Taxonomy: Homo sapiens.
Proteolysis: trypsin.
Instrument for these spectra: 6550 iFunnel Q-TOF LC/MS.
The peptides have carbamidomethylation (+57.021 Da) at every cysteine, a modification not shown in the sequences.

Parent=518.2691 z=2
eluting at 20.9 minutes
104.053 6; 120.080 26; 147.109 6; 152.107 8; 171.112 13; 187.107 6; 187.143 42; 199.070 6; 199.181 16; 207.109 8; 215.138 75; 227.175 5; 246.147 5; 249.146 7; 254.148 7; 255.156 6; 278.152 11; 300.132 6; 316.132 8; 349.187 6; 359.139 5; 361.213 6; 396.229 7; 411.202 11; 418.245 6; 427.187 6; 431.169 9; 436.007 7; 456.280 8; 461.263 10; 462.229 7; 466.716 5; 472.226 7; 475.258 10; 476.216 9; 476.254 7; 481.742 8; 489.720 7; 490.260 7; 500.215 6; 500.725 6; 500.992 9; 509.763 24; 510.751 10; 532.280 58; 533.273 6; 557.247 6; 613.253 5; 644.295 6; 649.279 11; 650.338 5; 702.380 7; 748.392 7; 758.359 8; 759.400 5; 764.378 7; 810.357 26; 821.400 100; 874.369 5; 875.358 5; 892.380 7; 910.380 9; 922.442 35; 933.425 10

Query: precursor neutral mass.
With 1.00728 as the proton mass, (m/z − 1.00728) × 2 = 1034.524 Da.

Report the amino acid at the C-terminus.
It is lysine (K).

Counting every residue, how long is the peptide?
10 residues.

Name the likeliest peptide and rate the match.
ITGNMGLAMK - high, 99%

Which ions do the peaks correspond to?
278.152: y2 | 349.187: y3 | 650.338: y6 | 764.378: y7 | 821.400: y8 | 411.202: y8^2 | 922.442: y9 | 215.138: b2 | 254.148: b3-18 | 500.215: b5-17 | 187.143: a2 | 171.112: internal GL | 104.053: imm(M)

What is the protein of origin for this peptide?
Sterol carrier protein 2 (SCP2, P22307), residues 525 to 534.